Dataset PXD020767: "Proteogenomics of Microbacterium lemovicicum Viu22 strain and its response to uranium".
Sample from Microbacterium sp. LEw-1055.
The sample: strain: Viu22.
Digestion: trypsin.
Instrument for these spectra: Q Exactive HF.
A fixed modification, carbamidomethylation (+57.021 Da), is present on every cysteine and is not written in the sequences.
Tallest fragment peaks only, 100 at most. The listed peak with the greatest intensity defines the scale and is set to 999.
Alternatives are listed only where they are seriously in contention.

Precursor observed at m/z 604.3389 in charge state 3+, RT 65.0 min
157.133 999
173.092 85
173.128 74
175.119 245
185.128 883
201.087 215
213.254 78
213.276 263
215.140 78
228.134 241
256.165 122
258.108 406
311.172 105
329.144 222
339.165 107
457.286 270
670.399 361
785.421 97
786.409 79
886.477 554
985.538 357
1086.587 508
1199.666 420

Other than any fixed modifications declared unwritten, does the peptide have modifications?
No, nothing to report.

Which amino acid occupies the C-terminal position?
Residue: arginine (R).

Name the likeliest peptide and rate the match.
LAAEGAVLTVTDVNPGKR
Estimated confidence: 99%

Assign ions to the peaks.
157.133 (a2); 173.092 (int(AE-CO)); 175.119 (y1); 185.128 (b2); 201.087 (int(AE)); 215.140 (int(LT)); 228.134 (int(GAV)); 256.165 (b3); 258.108 (int(AEG)); 311.172 (int(VNP)); 329.144 (int(DVN)); 457.286 (y4); 670.399 (y6); 785.421 (y7); 886.477 (y8); 985.538 (y9); 1086.587 (y10); 1199.666 (y11)

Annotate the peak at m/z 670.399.
It is y6 at m/z 670.399: the last 6 residues (VNPGKR), charge 1+.